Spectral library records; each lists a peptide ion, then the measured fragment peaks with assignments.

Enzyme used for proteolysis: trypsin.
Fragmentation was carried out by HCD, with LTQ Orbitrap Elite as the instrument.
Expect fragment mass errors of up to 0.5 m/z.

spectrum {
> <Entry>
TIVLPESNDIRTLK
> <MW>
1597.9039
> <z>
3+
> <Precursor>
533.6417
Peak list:
[143.08:74], [147.10:52] (y1), [149.02:34], [185.17:90], [187.18:733] (a2),
[188.17:62], [213.15:66], [215.20:269] (b2), [216.14:36], [221.06:203],
[225.09:77], [227.19:52], [239.10:55], [295.05:58], [299.09:41],
[314.23:133] (b3), [315.37:39], [369.18:49], [472.70:32], [473.87:45] (y8++),
[508.31:51], [514.03:44], [522.71:48], [538.48:36] (y9++), [543.23:48],
[578.04:104] (y10-H2O++), [578.98:41], [586.85:999] (y10++), [587.50:699], [630.48:65] (y5),
[643.60:328] (y11++), [644.49:42], [693.12:354] (y12++), [694.00:81], [894.52:31],
[946.60:103] (y8), [947.56:54] (y8 13C), [1075.66:52] (y9), [1172.67:137] (y10), [1173.74:83] (y10 13C)
}
Est. probability: 99%

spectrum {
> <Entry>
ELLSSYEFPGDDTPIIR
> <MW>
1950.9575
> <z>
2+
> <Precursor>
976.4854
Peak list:
[175.04:59] (y1), [197.07:43], [215.10:140] (a2), [243.15:176] (b2), [277.19:50],
[293.04:64], [338.26:70] (b3-H2O), [380.05:46], [399.32:52], [425.40:47] (b4-H2O),
[449.19:62], [467.30:72], [474.63:46], [498.33:82] (y4), [562.17:54],
[565.80:62] (y10++), [599.41:330] (y5), [600.46:103] (y5 13C), [675.35:49] (b6-H2O), [693.19:46],
[714.60:136] (y6), [763.99:43], [775.47:51], [804.80:49], [821.36:76],
[822.37:45], [847.56:45], [886.48:52] (y8), [983.57:999] (y9), [984.57:272] (y9 13C),
[1130.70:324] (y10), [1131.73:184] (y10 13C), [1148.77:46], [1259.70:169] (y11), [1260.78:79] (y11 13C),
[1422.75:107] (y12), [1423.74:65] (y12 13C), [1509.77:122] (y13), [1596.84:173] (y14), [1597.90:88] (y14 13C)
}
Est. probability: 99%

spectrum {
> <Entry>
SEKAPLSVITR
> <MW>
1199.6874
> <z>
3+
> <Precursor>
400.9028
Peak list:
[129.09:401], [130.10:104], [143.13:262], [147.15:122], [159.10:201],
[171.09:104], [175.15:347] (y1), [185.19:84], [187.14:102], [189.15:112] (a2),
[215.19:87], [217.09:74] (b2), [243.28:161], [257.25:126] (b5++), [259.17:190] (y2-NH3),
[276.18:357] (y2), [299.63:123], [315.93:81], [345.25:122] (b3), [372.35:115],
[383.14:80], [384.04:147], [388.44:82], [389.32:999] (y3), [390.33:150] (y3 13C),
[398.26:193], [416.22:396] (b4), [417.25:75] (b4 13C), [485.30:85], [488.36:368] (y4),
[489.37:89] (y4 13C), [513.32:215] (b5), [517.39:92], [575.40:746] (y5), [576.42:197] (y5 13C),
[626.34:87] (b6), [630.45:175], [695.37:77] (b7-H2O), [701.45:75], [713.44:81] (b7)
}
Est. probability: 99%

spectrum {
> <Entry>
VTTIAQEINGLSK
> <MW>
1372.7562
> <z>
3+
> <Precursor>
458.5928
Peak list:
[128.17:145], [129.11:248] (y1-H2O), [130.08:163], [133.09:234], [147.13:181] (y1),
[173.13:275] (a2), [183.10:136] (b2-H2O), [185.17:225], [187.16:429], [200.14:148],
[201.13:350] (b2), [215.18:182], [221.14:168], [234.17:502] (y2), [266.12:161],
[284.17:472] (b3-H2O), [285.15:260], [298.18:124], [355.17:131], [369.24:158],
[387.29:260] (y4-NH3 or a4), [397.29:319] (b4-H2O), [404.26:402] (y4), [414.24:124], [415.22:202] (b4),
[441.18:132], [468.32:149] (b5-H2O), [486.32:168] (b5), [501.27:213] (y5-NH3), [518.29:999] (y5),
[519.29:232] (y5 13C), [614.36:133] (b6 or b12++), [631.41:538] (y6), [632.41:155] (y6 13C), [702.45:150],
[743.45:149] (b7), [760.46:447] (y7), [761.46:135] (y7 13C), [871.54:124], [959.56:193] (y9)
}
Est. probability: 99%